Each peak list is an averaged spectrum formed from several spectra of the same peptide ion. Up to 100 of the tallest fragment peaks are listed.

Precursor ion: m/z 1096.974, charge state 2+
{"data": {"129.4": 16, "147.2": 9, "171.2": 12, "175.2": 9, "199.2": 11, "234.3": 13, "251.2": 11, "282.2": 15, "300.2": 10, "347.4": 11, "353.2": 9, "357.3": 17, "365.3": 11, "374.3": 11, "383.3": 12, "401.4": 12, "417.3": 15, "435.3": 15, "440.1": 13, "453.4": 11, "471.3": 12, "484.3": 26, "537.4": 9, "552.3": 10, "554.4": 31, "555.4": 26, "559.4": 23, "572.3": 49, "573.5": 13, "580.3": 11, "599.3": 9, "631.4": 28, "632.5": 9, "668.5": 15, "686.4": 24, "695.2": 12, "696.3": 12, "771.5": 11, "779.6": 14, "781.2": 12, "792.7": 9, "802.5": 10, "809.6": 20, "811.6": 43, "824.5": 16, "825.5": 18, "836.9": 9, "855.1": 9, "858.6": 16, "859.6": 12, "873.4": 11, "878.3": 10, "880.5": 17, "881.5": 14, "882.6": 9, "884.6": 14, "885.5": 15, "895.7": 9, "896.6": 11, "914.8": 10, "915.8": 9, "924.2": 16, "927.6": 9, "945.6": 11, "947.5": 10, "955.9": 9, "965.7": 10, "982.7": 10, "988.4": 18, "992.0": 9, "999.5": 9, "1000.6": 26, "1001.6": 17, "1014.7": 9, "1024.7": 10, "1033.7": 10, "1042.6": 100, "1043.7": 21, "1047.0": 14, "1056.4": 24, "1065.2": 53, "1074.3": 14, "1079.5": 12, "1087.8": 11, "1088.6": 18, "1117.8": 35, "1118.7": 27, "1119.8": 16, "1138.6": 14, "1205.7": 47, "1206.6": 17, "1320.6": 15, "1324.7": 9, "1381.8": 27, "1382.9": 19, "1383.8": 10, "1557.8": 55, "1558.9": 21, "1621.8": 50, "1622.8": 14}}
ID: TPTTGNPGM[Oxidation]DYPSGDSDHISK
Assignment confidence: 0.99
Chemical formula: C90H137N25O37S
Matched intensity: 37%
Backbone bonds with an ion: 15 of 20
Peak labels: 1042.6 is y_10+, 1621.8 is y_15+, 572.3 is b_6+, 1205.7 is y_11+, 811.6 is y_15++, 554.4 is b_6-H2O+, 484.3 is y_4+, 686.4 is y_6+, 1043.7 is y_10+ isotope, 988.4 is b_10+, 1206.6 is y_11+ isotope, 858.6 is y_8+, 282.2 is b_3-H2O+, 1320.6 is y_12+, 1622.8 is y_15+ isotope, 234.3 is y_2+, 573.5 is b_6+ isotope, 171.2 is a_2+, 383.3 is b_4-H2O+, 401.4 is b_4+, 347.4 is y_3+, 199.2 is b_2+, 945.6 is y_9+, 873.4 is b_9+, 947.5 is y_18++, 300.2 is b_3+, 599.3 is y_5+, 147.2 is y_1+

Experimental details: The sample was sourced from Zea mays. These are HCD spectra. Fragments were measured at unit resolution, so match them within 0.5 m/z.